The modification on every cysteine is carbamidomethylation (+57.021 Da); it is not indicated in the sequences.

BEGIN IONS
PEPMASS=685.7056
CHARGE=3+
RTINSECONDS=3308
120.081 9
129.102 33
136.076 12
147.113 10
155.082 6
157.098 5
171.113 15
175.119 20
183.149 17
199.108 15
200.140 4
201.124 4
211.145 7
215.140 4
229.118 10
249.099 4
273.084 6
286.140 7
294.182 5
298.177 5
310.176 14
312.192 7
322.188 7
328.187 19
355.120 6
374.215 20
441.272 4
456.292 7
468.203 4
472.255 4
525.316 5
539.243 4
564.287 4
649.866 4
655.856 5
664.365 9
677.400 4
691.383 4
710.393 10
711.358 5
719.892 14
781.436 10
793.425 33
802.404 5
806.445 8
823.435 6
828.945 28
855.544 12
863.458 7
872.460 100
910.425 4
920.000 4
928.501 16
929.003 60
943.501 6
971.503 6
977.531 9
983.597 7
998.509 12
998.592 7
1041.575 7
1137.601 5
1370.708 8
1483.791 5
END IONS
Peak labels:
175.119	y1
374.215	y3
802.404	y7
691.383	y12++
719.892	y13++
793.425	y14++
828.945	y15++
872.460	y16++
929.003	y17++
977.531	y18++
199.108	b2
312.192	b3
863.458	y16-H2O++
920.000	y17-H2O++
294.182	b3-H2O
1137.601	b11-NH3
171.113	a2
183.149	int(PL-CO)
201.124	int(LS)
211.145	int(PL)
298.177	int(PLS)
120.081	immonium F
Potential peptides: {"TPLSAFGNLRPVLAEDAQR": "very high, 99%"}
Elemental formula: C90H147N27O28
Intensity explained: 54%
Backbone bonds with an ion: 10 of 18
Protein: Integrin alpha-M (ITGAM, P11215)
Protein positions: 740-758
Precursor neutral mass: 2054.095 Da
Order not fixed by the main ion series: N8-V12, L13-D16, A17-Q18

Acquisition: The sample was taken from Homo sapiens. Recorded for this sample: clinical group: histologically normal; time: adult; material: natural killer cells; extract: basic reversed-phase peptide fractionation; method: basic reversed-phase fractionation, LTQ Orbitrap Elite; fraction: 27. The technique used to fragment the peptides was HCD.